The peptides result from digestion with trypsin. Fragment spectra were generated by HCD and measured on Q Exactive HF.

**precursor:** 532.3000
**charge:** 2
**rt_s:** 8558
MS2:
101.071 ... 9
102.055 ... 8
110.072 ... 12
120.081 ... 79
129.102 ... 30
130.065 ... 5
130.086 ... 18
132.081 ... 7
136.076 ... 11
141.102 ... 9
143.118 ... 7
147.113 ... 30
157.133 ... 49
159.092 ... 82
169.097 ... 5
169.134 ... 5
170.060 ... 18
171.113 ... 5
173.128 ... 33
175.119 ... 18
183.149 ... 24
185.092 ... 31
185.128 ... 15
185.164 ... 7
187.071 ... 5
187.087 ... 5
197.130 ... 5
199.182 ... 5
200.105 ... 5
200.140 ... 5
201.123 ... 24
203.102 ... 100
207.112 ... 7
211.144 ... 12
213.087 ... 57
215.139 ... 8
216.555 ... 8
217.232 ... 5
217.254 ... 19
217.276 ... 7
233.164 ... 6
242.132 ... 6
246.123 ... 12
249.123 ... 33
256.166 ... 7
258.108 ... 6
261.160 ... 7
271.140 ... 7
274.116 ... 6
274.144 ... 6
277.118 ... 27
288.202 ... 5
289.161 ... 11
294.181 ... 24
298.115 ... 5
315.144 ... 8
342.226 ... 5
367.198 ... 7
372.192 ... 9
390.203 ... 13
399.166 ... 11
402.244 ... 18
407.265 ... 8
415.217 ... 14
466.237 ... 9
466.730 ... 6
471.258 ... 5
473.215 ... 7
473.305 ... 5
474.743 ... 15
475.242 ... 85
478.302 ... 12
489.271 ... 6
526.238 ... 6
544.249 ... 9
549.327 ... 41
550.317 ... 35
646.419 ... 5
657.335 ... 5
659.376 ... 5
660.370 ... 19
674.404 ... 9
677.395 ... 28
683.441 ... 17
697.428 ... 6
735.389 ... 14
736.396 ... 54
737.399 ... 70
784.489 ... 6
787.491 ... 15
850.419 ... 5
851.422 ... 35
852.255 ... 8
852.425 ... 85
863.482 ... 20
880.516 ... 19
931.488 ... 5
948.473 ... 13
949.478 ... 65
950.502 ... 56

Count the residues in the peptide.
The peptide is 9 residues long.

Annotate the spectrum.
  147.113 y_1
  294.181 y_2
  407.265 y_3
  478.302 y_4
  677.395 y_6
  863.482 y_7
  950.502 y_8
  201.123 b_2
  657.335 b_6
  129.102 y_1-H2O
  130.086 y_1-NH3
  660.370 y_6-NH3
  173.128 a_2
  256.166 internal AAI
  271.140 internal QAA
  473.215 internal SWQA
  101.071 Q immonium
  120.081 F immonium
  159.092 W immonium

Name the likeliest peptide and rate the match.
ISWQAAIFK
Conf.: high
Other possibilities: n/a
Probably mixed in: IAKPLSSLTPLIAAAK [z=3] - b_2 185.128, y_5 473.305, y_7 683.441, b_7 697.428, y_8 784.489